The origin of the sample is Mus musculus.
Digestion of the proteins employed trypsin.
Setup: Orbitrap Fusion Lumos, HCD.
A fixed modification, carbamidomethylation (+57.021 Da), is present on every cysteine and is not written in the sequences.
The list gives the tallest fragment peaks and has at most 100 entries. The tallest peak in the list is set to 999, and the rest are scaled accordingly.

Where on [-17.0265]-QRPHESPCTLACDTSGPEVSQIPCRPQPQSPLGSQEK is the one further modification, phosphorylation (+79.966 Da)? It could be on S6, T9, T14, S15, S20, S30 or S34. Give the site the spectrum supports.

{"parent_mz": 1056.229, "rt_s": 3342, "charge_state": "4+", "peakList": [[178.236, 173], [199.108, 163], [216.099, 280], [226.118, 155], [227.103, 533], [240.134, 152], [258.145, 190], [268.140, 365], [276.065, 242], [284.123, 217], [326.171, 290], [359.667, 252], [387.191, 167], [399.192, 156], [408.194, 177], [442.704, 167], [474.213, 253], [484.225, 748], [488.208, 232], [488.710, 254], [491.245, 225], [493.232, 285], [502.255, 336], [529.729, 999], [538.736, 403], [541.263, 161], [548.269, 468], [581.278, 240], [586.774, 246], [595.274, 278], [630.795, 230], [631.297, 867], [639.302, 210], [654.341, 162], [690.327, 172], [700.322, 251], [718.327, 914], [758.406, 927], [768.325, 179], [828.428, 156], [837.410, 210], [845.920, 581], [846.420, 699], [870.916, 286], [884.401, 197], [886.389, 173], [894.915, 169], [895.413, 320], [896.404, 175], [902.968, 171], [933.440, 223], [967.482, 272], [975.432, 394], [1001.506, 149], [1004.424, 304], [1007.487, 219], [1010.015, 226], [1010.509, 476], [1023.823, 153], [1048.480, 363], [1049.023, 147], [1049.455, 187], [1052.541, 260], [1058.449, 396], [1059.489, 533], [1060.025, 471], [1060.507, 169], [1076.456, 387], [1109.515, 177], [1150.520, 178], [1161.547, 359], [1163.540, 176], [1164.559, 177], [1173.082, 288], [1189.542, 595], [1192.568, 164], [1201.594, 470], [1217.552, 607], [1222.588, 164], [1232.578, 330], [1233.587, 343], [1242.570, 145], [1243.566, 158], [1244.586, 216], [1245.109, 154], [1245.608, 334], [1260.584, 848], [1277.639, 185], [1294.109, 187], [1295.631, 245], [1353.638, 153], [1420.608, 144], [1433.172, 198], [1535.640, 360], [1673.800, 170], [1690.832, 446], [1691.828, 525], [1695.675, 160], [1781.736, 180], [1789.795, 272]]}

The site is S30, that is, [-17.0265]-QRPHESPCTLACDTSGPEVSQIPCRPQPQS[+79.9663]PLGSQEK. Take y(4) at 491.245, y(5) at 548.269 and y(7) at 758.406: this evidence fits S30 and not S34. For y(15)++ at 894.915, y(10) at 1150.520 and b(22)++ at 1217.552, S30 gives a match and placement on S20 gives none. The signal assigned to y(15)++ at 894.915, y(10) at 1150.520 and b(22)++ at 1217.552 is compatible with S30 and not with S15.

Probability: 99%
Peak annotations: 529.729 = b(9)-H2O++; 758.406 = y(7); 718.327 = b(6); 631.297 = b(5); 1260.584 = b(11); 846.420 = y(15)-H3PO4++ isotope; 1217.552 = b(22)++; 1189.542 = b(10); 845.920 = y(15)-H3PO4++; 227.103 = internal-PE; 1691.828 = y(15)-H3PO4 isotope; 1010.509 = y(18)-H3PO4++ isotope; 548.269 = y(5); 1690.832 = y(15)-H3PO4; 538.736 = b(9)++; 1058.449 = b(9)-H2O; 1076.456 = b(9); 268.140 = b(2); 1535.640 = b(13); 1161.547 = a(10); 502.255 = b(4); 895.413 = y(15)++ isotope; 326.171 = internal-PEV; 216.099 = internal-SQ; 595.274 = b(10)++; 1052.541 = y(10)-H3PO4; 488.710 = b(8)++ isotope; 474.213 = b(12)+++; 359.667 = b(6)++; 700.322 = b(6)-H2O; 276.065 = internal-CD; 488.208 = b(8)++; 630.795 = b(11)++; 1010.015 = y(18)-H3PO4++; 491.245 = y(4); 284.123 = internal-GPE; 639.302 = internal-PCRPQ; 258.145 = y(2)-H2O; 1277.639 = y(12)-H3PO4; 768.325 = b(13)++; 1150.520 = y(10); 408.194 = b(7)++; 1164.559 = y(20)-NH3++; 886.389 = y(15)-NH3++; 894.915 = y(15)++; 387.191 = y(3)-NH3; 199.108 = internal-PE-CO; 541.263 = internal-PEVSQ; 1243.566 = b(11)-NH3; 399.192 = b(7)-H2O++; 226.118 = internal-PQ; 1242.570 = b(11)-H2O; 1420.608 = b(12)